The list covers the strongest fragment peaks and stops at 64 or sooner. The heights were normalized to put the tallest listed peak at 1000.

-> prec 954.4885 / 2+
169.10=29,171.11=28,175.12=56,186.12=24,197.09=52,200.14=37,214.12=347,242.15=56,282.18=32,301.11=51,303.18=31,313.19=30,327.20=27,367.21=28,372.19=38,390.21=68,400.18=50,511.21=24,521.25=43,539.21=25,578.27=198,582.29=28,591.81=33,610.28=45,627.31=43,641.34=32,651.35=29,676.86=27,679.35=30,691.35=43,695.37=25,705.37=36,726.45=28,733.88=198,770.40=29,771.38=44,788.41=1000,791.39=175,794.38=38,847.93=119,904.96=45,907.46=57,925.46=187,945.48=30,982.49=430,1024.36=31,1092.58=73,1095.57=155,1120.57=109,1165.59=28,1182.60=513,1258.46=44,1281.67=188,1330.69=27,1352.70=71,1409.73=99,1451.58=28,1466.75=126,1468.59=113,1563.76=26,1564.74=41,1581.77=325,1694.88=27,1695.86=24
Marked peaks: [(788.41, "y8"), (1182.60, "y12"), (982.49, "y10"), (214.12, "b2"), (1581.77, "y17"), (578.27, "y6"), (733.88, "y16++"), (1281.67, "y13"), (925.46, "y9"), (791.39, "y17++"), (1095.57, "y11"), (1466.75, "y16"), (847.93, "y18++"), (1120.57, "b12"), (1409.73, "y15"), (1092.58, "a12"), (1352.70, "y14"), (390.21, "y4"), (907.46, "y9-H2O"), (175.12, "y1"), (197.09, "b2-NH3"), (301.11, "int. N(+0.98)GGA"), (400.18, "int. NIN(+0.98)G"), (610.28, "b7-NH3"), (904.96, "y19++"), (771.38, "y8-NH3"), (521.25, "y5"), (627.31, "b7"), (691.35, "y7"), (1564.74, "y17-NH3"), (705.37, "y15++"), (591.81, "y12++"), (641.34, "y13++"), (303.18, "y3"), (945.48, "prec-H2O++"), (770.40, "y8-H2O"), (171.11, "int. AV"), (1165.59, "y12-NH3"), (676.86, "y14++"), (327.20, "b3"), (1563.76, "y17-H2O"), (186.12, "a2")]
ID: VNIN(+0.98)GGAVSLGHPIGMSGAR (99%)
Mods: deamidation on N4; Chemical formula: C80H134N26O26S; Bonds covered: 18 of 19; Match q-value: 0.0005; Protein: Acetyl-CoA acetyltransferase, mitochondrial (ACAT1, P24752); Residues: 374-393; Taxon: Homo sapiens; Observed mass: 1906.962 Da; Residues the ladder does not order: G18-A19

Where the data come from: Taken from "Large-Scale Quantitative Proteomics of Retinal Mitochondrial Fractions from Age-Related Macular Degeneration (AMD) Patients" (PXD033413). Species: Homo sapiens. Recorded for this sample: material: retinal pigment epithelium, organelle-enriched fraction; clinical group: no AMD (Minnesota Grading System stage 1). Proteins were digested with trypsin. The experiment used Orbitrap Fusion Lumos as its mass spectrometer.